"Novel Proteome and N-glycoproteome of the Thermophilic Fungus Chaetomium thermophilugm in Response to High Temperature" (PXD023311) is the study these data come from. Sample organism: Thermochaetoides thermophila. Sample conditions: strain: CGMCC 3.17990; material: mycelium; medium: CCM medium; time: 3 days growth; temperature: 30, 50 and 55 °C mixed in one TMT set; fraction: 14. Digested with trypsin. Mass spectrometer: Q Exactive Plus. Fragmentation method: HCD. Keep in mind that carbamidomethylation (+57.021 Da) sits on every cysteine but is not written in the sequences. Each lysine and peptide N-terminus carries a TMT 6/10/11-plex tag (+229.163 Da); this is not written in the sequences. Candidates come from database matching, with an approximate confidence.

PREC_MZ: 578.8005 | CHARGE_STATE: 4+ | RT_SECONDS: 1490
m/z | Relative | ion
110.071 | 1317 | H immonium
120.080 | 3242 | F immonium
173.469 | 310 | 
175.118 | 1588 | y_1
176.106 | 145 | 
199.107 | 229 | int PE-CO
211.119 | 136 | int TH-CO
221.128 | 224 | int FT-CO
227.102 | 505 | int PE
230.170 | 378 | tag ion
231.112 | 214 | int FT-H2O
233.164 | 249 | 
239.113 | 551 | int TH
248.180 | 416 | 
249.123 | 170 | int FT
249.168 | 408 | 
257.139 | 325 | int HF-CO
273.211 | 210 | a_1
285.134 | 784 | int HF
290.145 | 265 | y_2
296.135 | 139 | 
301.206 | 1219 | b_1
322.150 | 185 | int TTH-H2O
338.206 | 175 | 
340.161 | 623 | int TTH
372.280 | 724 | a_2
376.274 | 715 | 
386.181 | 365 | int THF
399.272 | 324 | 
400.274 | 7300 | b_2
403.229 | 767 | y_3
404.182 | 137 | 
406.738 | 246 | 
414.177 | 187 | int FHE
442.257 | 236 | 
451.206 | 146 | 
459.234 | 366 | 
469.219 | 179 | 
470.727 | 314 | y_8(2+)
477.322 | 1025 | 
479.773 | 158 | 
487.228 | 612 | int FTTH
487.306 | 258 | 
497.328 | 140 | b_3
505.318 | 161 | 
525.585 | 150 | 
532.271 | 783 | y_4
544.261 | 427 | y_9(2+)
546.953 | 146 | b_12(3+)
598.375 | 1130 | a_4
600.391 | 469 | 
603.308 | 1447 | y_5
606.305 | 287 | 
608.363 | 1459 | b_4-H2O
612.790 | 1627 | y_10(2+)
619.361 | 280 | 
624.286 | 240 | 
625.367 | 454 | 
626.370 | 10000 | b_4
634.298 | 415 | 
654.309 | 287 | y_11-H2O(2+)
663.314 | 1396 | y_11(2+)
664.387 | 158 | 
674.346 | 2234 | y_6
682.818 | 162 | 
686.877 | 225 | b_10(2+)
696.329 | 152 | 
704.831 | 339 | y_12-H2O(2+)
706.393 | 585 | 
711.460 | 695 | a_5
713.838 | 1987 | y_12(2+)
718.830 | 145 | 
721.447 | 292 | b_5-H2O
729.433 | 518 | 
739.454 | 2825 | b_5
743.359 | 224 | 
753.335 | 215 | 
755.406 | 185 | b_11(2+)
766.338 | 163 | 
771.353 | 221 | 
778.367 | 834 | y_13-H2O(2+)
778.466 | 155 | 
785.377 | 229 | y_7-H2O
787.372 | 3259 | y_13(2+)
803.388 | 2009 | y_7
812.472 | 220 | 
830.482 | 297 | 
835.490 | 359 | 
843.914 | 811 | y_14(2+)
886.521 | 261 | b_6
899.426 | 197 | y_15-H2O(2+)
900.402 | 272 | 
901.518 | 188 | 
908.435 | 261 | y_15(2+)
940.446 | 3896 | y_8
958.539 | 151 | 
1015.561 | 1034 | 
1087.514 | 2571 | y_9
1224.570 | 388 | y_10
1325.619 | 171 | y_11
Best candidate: AVPEIFTTHFHEAAELDR
How sure: near certain
Theoretical neutral mass: 2311.1800 Da
Cleavages seen: 17 of 17
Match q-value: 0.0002
Protein: HTH La-type RNA-binding domain-containing protein (CTHT_0009940, G0S0G5)
Taxon: Chaetomium thermophilum
Precursor neutral mass: 2311.173 Da
Order not shown by the fragments: none